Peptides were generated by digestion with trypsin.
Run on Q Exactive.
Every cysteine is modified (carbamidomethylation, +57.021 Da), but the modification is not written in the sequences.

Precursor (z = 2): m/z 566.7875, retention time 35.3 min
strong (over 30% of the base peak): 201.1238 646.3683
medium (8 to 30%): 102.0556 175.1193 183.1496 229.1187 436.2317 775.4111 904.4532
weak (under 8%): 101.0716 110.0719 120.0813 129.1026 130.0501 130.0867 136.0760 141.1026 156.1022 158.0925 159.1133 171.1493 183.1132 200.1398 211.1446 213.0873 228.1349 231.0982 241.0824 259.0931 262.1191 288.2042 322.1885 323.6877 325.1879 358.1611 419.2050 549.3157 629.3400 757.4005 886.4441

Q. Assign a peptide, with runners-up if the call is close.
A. DLEEPINFR
ID confidence: near certain

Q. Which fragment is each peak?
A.
201.12: a2
646.37: y5
229.12: b2
904.45: y7
775.41: y6
175.12: y1
102.06: Imm-E
436.23: y3
183.15: int(PI-CO)
120.08: Imm-F
259.09: int(EE)
325.19: int(PIN)
241.08: int(EE-H2O)
323.69: y5++
549.32: y4
419.21: y3-NH3
322.19: y2
358.16: b3
629.34: y5-NH3
886.44: y7-H2O
211.14: int(PI)
757.40: y6-H2O
200.14: int(IN-CO)
231.10: int(EE-CO)
262.12: int(NF)
158.09: y1-NH3
228.13: int(IN)

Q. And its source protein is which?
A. Interleukin-1 receptor accessory protein (IL1RAP, F7AWQ9), residues 95 to 103.

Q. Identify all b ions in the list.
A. b2 and b3.

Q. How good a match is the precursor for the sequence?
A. With a calculated m/z of 566.7853, the error comes to +3.9 ppm.

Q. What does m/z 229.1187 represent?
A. Ion: b2. m/z: 229.1187. Corresponds to the first 2 residues (DL), charge 1+.